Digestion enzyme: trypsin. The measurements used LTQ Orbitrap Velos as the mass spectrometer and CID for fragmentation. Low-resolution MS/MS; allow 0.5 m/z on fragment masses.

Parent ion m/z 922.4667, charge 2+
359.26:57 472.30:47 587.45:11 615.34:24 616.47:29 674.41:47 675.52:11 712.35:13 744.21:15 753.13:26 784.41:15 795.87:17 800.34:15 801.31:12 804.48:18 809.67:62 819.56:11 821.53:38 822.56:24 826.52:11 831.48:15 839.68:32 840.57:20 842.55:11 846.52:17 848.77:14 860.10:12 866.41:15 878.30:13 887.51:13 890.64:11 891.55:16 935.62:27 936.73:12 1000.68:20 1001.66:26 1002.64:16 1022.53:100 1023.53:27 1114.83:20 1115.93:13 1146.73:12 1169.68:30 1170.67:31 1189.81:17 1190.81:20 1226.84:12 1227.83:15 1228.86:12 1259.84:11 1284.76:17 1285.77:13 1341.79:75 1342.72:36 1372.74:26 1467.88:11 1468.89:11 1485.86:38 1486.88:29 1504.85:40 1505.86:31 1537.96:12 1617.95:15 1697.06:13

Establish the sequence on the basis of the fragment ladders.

The neutral mass is 1842.919 Da for the 2+ precursor at m/z 922.4667.

y ladder, starting at 19.018 for water plus a proton, read from the C-terminus:
y? 359.26: +340.24 = residues not identified by this step
y? 472.30: +113.04 = L/I
y? 587.45: +115.15 = D
y? 674.41: +86.96 = S
y? 821.53: +147.12 = F
y? 935.62: +114.09 = N
y? 1022.53: +86.91 = S
y? 1169.68: +147.15 = F
y? 1284.76: +115.08 = D
y? 1341.79: +57.03 = G
y? 1504.85: +163.06 = Y
y? 1617.95: +113.10 = L/I
MH+ exceeds the last y ion by 225.98, corresponding to a gap, perhaps E + P, or L/I + L/I

b series, read from the N-terminus, beginning at a proton (1.007):
b? 675.52: +674.51 = residues not identified by this step
b? 822.56: +147.04 = F
b? 1170.67: +348.11 = residues not identified by this step
b? 1372.74: +202.07 = a gap, perhaps A + M, or D + S, or T + T
b? 1485.86: +113.12 = L/I
Interval from the last b ion to the full peptide (MH+ less H2O): 340.06 = residues not identified by this step

So far the sequence reads <225.98>LYGDFSNFSDL<340.24>, with masses in place of the unread parts. L = Leu or Ile.

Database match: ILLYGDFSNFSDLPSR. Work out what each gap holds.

225.98 Da is IL, whose residues add up to 226.168.
340.24 Da is PSR, whose residues add up to 340.186.
Peptide mass: 1842.915 Da (calculated).

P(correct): 99%
Assignments: y9 1022.53, y12 1341.79, y14++ 809.67, y3 359.26, y6 674.41, y4 472.30, y13 1504.85, y7 821.53, b13 1485.86, y12 isotope 1342.72, b10 1170.67, y13 isotope 1505.86, y10 1169.68, b13 isotope 1486.88, y8 935.62, y13++ 753.13, b12 1372.74, b7 822.56, b7-H2O or y7-NH3 804.48, y11 1284.76, b8-H2O 891.55, y14 1617.95, y11 isotope 1285.77, y8 isotope 936.73, b6 675.52, y5 587.45, b13-NH3 1468.89, b13-H2O 1467.88